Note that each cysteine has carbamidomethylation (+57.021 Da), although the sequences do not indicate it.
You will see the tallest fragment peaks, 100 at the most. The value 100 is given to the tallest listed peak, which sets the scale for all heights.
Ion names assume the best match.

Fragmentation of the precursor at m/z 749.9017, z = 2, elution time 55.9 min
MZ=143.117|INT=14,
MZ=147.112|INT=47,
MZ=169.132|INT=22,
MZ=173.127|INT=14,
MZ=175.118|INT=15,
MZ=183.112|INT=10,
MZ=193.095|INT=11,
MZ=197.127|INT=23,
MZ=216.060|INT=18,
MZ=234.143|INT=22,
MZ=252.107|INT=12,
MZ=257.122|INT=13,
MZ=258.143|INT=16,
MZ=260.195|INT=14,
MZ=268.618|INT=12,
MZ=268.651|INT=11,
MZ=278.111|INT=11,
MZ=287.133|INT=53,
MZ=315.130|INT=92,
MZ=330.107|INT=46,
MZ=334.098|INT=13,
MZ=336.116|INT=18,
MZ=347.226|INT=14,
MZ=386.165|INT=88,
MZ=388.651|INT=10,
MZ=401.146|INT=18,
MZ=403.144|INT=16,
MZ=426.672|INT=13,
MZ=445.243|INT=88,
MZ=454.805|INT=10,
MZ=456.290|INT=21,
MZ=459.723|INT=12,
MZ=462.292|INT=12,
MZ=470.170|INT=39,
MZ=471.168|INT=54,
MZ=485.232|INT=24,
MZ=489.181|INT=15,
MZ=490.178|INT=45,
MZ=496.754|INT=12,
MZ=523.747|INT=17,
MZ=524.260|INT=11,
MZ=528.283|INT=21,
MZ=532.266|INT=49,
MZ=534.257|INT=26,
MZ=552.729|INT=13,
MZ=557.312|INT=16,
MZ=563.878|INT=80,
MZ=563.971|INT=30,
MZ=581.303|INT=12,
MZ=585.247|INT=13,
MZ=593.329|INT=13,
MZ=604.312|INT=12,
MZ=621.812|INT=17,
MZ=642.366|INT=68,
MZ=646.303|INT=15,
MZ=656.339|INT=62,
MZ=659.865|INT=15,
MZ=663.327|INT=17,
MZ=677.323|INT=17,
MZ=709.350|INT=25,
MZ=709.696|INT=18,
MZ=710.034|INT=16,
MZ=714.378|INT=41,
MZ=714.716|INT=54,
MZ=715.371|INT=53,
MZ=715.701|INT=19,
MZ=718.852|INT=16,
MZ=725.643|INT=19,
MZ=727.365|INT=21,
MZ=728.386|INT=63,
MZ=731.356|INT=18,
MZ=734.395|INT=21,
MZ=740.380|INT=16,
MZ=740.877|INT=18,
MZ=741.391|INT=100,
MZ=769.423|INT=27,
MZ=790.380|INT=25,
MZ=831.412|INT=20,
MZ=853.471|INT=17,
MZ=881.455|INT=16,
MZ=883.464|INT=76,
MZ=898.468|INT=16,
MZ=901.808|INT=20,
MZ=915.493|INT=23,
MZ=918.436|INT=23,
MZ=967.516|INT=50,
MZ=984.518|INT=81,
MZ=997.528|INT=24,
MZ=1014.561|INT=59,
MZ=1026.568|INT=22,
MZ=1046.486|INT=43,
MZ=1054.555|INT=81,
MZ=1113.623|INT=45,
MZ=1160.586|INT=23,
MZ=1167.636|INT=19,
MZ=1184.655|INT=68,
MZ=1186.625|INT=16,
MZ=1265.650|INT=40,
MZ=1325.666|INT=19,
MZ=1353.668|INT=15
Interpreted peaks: 147.112 [y1 +K], 234.143 [y2 +S], 445.243 [y4 +PN], 532.266 [y5 +S], 646.303 [y6 +N], 915.493 [y8 +RI], 1014.561 [y9 +V], 1113.623 [y10 +V], 557.312 [y10++], 1184.655 [y11 +A], 642.366 [y12++ +V], 216.060 [b2 +(carb)-GD], 315.130 [b3 +V], 386.165 [b4 +A], 485.232 [b5 +V], 853.471 [b8 +VRI], 967.516 [b9 +N], 1054.555 [b10 +S], 1265.650 [b12 +PN], 898.468 [y8-NH3], 997.528 [y9-NH3], 1167.636 [y11-NH3], 287.133 [a3], 740.877 [parent-H2O++], 741.391 [parent-NH3++]
Best hit: (carb)-GDVAVVRINSPNSK
Certainty: almost certain
Could also be: none
Mods: carbamylation on the N-terminus | Elemental formula: C62H107N21O22 | Monoisotopic mass: 1497.7900 Da | Precursor mass error: -0.7 ppm | Explained intensity: 39% | Bonds covered: 10 of 13 | Protein match: Trifunctional enzyme subunit alpha, mitochondrial (HADHA, P40939) | Protein positions: 47-60 | Protein's organism: Homo sapiens | Neutral mass: 1497.789 Da

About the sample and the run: The material is from Homo sapiens. Recorded for this sample: strain: NB4; material: cells; medium: RPMI-1640; method: label-free nanoLC-MS/MS, Q Exactive, Top10 HCD. For digestion, trypsin was used. Acquired with HCD fragmentation.